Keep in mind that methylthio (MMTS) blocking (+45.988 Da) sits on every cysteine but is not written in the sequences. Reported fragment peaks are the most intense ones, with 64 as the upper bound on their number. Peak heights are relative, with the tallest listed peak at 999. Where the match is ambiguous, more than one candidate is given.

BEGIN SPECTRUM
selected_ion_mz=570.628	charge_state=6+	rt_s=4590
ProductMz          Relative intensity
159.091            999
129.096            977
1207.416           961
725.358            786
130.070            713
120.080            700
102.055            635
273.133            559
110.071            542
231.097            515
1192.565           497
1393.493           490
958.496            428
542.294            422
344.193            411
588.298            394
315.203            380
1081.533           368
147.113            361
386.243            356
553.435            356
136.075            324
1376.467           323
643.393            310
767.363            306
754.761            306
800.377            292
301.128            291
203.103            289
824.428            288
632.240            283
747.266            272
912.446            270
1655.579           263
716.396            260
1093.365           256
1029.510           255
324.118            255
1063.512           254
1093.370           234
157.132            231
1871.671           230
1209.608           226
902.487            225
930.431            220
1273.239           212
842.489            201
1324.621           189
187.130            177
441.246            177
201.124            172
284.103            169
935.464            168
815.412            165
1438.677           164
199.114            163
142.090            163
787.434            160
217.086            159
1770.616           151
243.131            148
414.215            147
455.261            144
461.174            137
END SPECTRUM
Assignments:
102.055 → immonium E
110.071 → immonium H
147.113 → y1
201.124 → y2-17
315.203 → y3
344.193 → b3
386.243 → y4
441.246 → b4
455.261 → int(LVQN)
588.298 → y6
725.358 → y7
800.377 → b7
824.428 → y8
935.464 → y9-17
1063.512 → y10-18
1081.533 → y10
1192.565 → y11-17
Peptide call: TKNPETEIVEILHHLVQNNQEQVHSDAPAK
Match probability: 0.90
Modified residues: none; Molecular formula: C147H236N44O50; Theoretical neutral mass: 3417.7277 Da; Explained intensity: 29%; Backbone bonds with an ion: 10 of 29; Precursor neutral mass: 3417.724 Da; Order not fixed by the main ion series: T1-N3, E5-E7, I8-Q20, E21-Q22, S25-D26, P28-A29

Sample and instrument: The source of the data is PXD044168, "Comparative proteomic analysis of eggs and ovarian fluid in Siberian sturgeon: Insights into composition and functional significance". The sample was prepared from Acipenser baerii. Digestion enzyme: trypsin. Note that the instrument was Orbitrap Exploris 480.